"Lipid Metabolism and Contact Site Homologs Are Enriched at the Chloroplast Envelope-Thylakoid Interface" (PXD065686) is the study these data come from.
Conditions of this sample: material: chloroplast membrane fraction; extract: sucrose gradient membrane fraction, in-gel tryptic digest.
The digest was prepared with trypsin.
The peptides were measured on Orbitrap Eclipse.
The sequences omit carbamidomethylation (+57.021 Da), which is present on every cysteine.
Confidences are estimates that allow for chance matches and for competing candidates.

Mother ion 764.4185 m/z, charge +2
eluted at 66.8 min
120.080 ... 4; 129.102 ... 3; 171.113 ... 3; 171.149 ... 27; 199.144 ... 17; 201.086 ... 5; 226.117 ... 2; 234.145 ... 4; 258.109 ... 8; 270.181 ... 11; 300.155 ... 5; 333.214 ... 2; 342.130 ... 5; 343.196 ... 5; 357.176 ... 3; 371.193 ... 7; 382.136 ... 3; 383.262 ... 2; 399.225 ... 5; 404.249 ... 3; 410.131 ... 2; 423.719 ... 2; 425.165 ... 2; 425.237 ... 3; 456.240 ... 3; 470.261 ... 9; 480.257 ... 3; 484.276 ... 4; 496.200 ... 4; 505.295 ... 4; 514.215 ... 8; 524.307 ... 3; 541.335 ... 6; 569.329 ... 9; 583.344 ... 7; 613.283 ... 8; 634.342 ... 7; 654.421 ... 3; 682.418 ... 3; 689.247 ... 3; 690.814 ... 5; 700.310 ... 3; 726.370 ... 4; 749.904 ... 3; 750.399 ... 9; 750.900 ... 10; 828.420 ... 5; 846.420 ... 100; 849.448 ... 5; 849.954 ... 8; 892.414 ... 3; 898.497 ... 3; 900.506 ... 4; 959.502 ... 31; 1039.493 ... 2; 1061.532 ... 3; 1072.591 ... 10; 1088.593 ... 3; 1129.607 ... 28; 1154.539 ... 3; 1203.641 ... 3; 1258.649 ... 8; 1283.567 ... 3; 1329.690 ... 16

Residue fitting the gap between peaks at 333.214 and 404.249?
The spacing of 71.035 matches alanine (A), whose residue mass is 71.037.

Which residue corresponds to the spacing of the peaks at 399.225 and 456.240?
The residue matching the gap of 57.015 is glycine (G), residue mass 57.021.

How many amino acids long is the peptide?
A total of 15 residues.

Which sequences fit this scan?
1) VVAEGLLPDETAVSK | 99%

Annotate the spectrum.
y1-H2O at 129.10, VA internal at 171.11, a2 at 171.15, b2 at 199.14, AE internal at 201.09, y2 at 234.15, AEG internal at 258.11, b3 at 270.18, VAE internal at 300.16, y3 at 333.21, PDE internal at 342.13, VAEG internal at 357.18, AEGL internal at 371.19, b4 at 399.23, y4 at 404.25, y8²⁺ at 423.72, b5 at 456.24, y9²⁺ at 480.26, y5 at 505.30, PDETA internal at 514.22, a6 at 541.34, b6 at 569.33, PDETAV internal at 613.28, y6 at 634.34, a7 at 654.42, b7 at 682.42, y8-H2O at 828.42, y8 at 846.42, y9 at 959.50, y10 at 1072.59, y11 at 1129.61, y12 at 1258.65, y13 at 1329.69